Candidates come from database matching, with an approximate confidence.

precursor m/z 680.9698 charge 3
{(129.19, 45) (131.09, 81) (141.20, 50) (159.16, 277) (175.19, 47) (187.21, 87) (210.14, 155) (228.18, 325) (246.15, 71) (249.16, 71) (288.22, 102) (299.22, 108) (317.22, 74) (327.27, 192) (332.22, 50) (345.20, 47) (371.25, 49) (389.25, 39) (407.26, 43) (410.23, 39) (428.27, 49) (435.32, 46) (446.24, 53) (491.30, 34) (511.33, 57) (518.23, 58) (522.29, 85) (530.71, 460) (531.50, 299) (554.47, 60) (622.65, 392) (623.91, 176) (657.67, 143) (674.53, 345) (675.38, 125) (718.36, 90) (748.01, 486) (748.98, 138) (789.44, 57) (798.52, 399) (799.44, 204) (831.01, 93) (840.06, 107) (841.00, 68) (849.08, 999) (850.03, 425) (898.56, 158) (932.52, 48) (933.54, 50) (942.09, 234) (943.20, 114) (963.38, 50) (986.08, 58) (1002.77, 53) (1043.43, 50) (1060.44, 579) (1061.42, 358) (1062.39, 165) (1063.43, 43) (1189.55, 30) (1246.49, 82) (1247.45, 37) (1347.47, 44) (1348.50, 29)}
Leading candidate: none found
Observed mass: 2039.888 Da

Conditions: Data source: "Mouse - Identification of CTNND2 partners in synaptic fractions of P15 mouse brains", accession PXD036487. The sample was obtained from Mus musculus. The digest was prepared with trypsin. Acquired on Orbitrap Fusion with HCD. Expect fragment mass errors of up to 0.5 m/z.